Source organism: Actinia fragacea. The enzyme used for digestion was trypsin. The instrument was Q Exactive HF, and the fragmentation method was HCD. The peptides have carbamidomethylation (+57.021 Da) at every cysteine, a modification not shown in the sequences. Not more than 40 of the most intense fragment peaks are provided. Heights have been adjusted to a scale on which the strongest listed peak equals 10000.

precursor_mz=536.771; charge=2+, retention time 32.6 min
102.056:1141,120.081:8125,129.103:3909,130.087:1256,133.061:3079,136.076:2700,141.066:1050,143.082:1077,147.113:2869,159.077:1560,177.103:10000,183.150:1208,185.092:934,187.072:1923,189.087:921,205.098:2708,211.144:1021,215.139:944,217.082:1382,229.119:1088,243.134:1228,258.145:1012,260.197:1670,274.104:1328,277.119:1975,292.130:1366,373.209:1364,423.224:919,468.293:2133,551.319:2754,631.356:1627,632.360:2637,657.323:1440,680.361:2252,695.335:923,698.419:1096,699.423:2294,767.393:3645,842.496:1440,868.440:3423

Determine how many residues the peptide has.
Number of residues: 9.

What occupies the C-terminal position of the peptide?
K, lysine.

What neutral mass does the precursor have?
A neutral mass of 1071.527 Da follows from (m/z − 1.00728) × 2.

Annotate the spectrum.
147.113 is y1, 260.197 is y2, 551.319 is y4, 680.361 is y5, 767.393 is y6, 868.440 is y7, 205.098 is b2, 129.103 is y1-H2O, 130.087 is y1-NH3, 177.103 is a2, 189.087 is int(TS), 217.082 is int(SE), 292.130 is int(YQ), 102.056 is Imm-E, 120.081 is Imm-F, 136.076 is Imm-Y

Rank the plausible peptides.
GFTSEYQLK
Assignment confidence: confident
Not ruled out: none in contention